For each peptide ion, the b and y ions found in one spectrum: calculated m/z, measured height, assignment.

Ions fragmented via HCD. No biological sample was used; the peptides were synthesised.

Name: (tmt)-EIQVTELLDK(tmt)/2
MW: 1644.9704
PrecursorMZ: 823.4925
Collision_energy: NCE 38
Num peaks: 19
359.213 100 b1
376.276 69 y1
472.297 45 b2
474.284 1 y6^2
491.303 12 y2
600.355 26 b3
604.387 10 y3
699.424 13 b4
717.471 10 y4
800.472 7 b5
846.513 6 y5
929.514 12 b6
947.561 14 y6
1042.598 7 b7
1046.630 8 y7
1155.682 3 b8
1174.688 12 y8
1270.709 9 b9
1287.772 12 y9

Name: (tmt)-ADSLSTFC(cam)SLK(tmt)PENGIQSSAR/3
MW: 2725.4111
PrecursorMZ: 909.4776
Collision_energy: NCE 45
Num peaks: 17
175.119 90 y1
301.207 49 b1
333.188 11 y3
416.234 100 b2
420.220 13 y4
503.266 59 b3
548.279 10 y5
616.350 31 b4
703.382 36 b5
718.384 28 y7
804.430 25 b6
832.427 27 y8
834.955 7 b11^2
951.498 17 b7
1058.522 69 y10
1111.529 10 b8
1198.561 17 b9

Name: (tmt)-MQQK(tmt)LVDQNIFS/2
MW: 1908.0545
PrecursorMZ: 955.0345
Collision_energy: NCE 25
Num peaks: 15
253.118 1 y2
361.211 3 b1
489.269 2 b2
593.873 9 b6^2
608.304 3 y5
617.328 2 b3
651.386 49 b7^2
715.416 11 b8^2
772.437 46 b9^2
828.979 100 b10^2
902.513 67 b11^2
974.586 2 b4
1087.670 2 b5
1186.738 4 b6
1301.765 4 b7

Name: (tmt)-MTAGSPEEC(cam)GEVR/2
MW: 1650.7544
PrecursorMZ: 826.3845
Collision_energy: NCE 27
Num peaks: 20
175.119 38 y1
274.187 100 y2
361.211 80 b1
460.251 8 y4
462.258 37 b2
533.295 43 b3
590.317 17 b4
620.282 41 y5
677.349 71 b5
749.325 38 y6
903.444 35 b7
975.420 40 y8
1032.487 33 b8
1062.452 11 y9
1119.474 31 y10
1190.511 19 y11
1192.518 6 b9
1291.558 40 y12
1378.582 41 b11
1477.650 12 b12

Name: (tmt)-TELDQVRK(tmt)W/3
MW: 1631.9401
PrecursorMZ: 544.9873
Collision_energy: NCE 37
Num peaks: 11
331.218 8 b1
460.260 36 b2
473.295 92 y5^2
536.303 8 b7^2
562.355 32 y2
573.345 20 b3
587.351 12 y7^2
651.872 12 y8^2
688.371 100 b4
816.430 24 b5
915.498 4 b6

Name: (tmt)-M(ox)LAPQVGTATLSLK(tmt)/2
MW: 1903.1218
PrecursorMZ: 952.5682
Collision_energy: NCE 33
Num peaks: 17
376.276 44 y1
377.206 33 b1
489.360 22 y2
490.290 39 b2
561.327 100 b3
576.392 39 y3
672.408 11 y11^2
689.476 11 y4
786.438 6 b5
790.524 17 y5
861.561 11 y6
885.507 33 b6
962.608 6 y7
1019.630 39 y8
1118.698 11 y9
1343.810 67 y11
1414.847 11 y12

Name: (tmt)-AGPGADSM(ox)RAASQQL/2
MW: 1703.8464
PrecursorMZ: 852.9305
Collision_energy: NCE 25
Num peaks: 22
260.160 9 y2
301.207 35 b1
358.229 26 b2
388.219 4 y3
475.251 4 y4
512.303 3 b4
544.771 8 b9^2
580.290 4 b10^2
583.340 8 b5
615.809 9 b11^2
659.325 4 b12^2
674.320 4 y13^2
698.367 100 b6
702.830 11 y14^2
723.354 18 b13^2
785.399 6 b7
787.383 48 b14^2
920.462 3 y8
1007.494 69 y9
1122.521 5 y10
1347.632 7 y13
1404.654 11 y14

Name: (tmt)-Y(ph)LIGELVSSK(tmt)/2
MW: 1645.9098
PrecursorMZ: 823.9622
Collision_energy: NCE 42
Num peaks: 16
376.276 38 y1
463.308 29 y2
473.200 100 b1
550.340 62 y3
586.284 58 b2
649.408 26 y4
699.368 32 b3
756.389 20 b4
762.492 18 y5
885.432 42 b5
891.535 5 y6
948.556 26 y7
998.516 21 b6
1061.640 9 y8
1097.584 8 b7
1174.724 6 y9